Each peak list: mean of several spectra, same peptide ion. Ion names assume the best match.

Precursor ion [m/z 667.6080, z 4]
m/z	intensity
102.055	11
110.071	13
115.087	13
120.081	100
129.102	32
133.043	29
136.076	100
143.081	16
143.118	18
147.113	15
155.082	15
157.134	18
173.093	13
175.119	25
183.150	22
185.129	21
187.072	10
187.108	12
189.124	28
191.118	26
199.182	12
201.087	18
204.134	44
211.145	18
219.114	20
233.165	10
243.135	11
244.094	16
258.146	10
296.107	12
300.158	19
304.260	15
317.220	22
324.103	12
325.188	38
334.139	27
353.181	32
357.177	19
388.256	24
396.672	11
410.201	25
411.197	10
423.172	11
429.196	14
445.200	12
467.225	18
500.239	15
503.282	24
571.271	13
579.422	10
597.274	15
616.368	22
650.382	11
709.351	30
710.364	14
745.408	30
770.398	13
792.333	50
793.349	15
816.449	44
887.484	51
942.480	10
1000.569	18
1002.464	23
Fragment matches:
- 102.055: immonium E
- 136.076: immonium Y
- 175.119: y1
- 258.146: b3
- 770.398: y8
- 942.480: y10
ID: TGVPAYAVDEVILGQVLTAGAGQNPAR (60%); else another sequence or form (40%)

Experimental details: The sample derives from Escherichia coli. Spectra were acquired by HCD fragmentation.